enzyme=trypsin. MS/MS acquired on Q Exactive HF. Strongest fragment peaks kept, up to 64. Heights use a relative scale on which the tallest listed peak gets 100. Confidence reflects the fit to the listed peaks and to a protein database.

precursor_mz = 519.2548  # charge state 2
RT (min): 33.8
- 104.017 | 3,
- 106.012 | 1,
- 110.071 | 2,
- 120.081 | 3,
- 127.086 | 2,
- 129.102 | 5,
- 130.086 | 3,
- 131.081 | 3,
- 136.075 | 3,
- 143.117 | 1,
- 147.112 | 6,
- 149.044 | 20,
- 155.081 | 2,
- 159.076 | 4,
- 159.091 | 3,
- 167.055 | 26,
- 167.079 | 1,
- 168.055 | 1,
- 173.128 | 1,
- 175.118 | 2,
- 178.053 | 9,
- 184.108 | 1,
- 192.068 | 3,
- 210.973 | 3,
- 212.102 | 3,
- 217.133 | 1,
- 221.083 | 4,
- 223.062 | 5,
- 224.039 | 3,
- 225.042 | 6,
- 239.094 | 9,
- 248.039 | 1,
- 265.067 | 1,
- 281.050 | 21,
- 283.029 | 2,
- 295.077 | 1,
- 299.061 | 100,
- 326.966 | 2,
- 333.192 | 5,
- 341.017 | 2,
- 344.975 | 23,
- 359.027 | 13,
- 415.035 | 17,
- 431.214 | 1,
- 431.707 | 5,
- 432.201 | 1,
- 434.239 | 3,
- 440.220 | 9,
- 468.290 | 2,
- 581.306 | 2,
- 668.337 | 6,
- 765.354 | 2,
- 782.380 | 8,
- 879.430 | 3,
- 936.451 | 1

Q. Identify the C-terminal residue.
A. Lysine, symbol K.

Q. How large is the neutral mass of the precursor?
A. It comes to 1036.495 Da, via (m/z − 1.00728) × 2.

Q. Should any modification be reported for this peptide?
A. No, there is none to report.

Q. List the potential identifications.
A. TGPNSFTWK 99%

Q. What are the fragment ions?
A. immonium F = 120.081; y1-H2O = 129.102; y1-NH3 = 130.086; a2 = 131.081; y1 = 147.112; b2 = 159.076; immonium W = 159.091; y2 = 333.192; y7-H2O^2 = 431.214; y7-NH3^2 = 431.707; y3 = 434.239; y7^2 = 440.220; y4 = 581.306; y5 = 668.337; y6-NH3 = 765.354; y6 = 782.380; y7 = 879.430; y8 = 936.451

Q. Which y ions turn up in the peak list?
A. y1, y2, y3, y4, y5, y6, y7 and y8.

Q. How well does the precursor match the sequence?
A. Calculation gives m/z 519.2562, hence an error of -2.6 ppm.

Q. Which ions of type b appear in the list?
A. b2.

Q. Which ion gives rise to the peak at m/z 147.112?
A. It is y1 at m/z 147.112: the last residue (K), charge 1+.